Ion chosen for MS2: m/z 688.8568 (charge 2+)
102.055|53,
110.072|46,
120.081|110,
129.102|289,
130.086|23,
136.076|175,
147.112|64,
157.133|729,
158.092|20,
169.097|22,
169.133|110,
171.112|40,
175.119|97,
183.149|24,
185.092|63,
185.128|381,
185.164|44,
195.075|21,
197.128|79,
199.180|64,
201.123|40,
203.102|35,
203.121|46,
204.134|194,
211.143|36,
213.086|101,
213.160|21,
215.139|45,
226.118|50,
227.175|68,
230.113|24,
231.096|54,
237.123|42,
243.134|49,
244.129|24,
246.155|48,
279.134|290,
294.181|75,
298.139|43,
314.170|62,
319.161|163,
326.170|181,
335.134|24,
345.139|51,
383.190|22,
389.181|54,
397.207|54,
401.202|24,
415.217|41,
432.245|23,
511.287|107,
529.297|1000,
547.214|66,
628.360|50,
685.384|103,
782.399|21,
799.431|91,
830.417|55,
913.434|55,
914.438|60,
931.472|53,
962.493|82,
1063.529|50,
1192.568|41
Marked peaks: y1+ = 147.112; y2+ = 204.134; y3+ = 319.161; y4+ = 432.245; y5+ = 529.297; y6+ = 628.360; y7+ = 685.384; y8+ = 799.431; y9+ = 962.493; y10+ = 1063.529; y11+ = 1192.568; b2+ = 185.128; b3+ = 314.170; b4+ = 415.217; y1-H2O+ = 129.102; y1-NH3+ = 130.086; y5-H2O+ = 511.287; y8-NH3+ = 782.399; b4-H2O+ = 397.207; a2+ = 157.133; VP-CO internal = 169.133; PL-CO internal = 183.149; VP internal = 197.128; ET-CO internal = 203.102; PL internal = 211.143; ET-H2O internal = 213.086; IE-CO internal = 215.139; ET internal = 231.096; IE internal = 243.134; PLD internal = 326.170; YNG internal = 335.134; PLDG internal = 383.190; Imm-E = 102.055; Imm-Y = 136.076
Possible identities:
1. AIETYNGVPLDGK [99%]
Mods: none | Calculated mass: 1375.6983 Da | Share of listed intensity explained: 73% | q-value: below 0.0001 | From protein: RRM domain-containing protein (PANT1444_LOCUS9762, A0A7S0EK12) | Residues: 161-173 | Organism: Phaeocystis antarctica

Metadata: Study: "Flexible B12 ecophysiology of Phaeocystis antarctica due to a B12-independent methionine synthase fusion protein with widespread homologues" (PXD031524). Biological source: Phaeocystis antarctica. The study examines how the Antarctic haptophyte Phaeocystis antarctica responds to a matrix of iron and vitamin B12 conditions, testing whether it requires B12. Cultures were analysed by label-free shotgun proteomics with proteogenomics, which detected a B12-independent methionine synthase fusion protein (MetE-fusion). Cleavage enzyme: trypsin. Spectra from Q Exactive.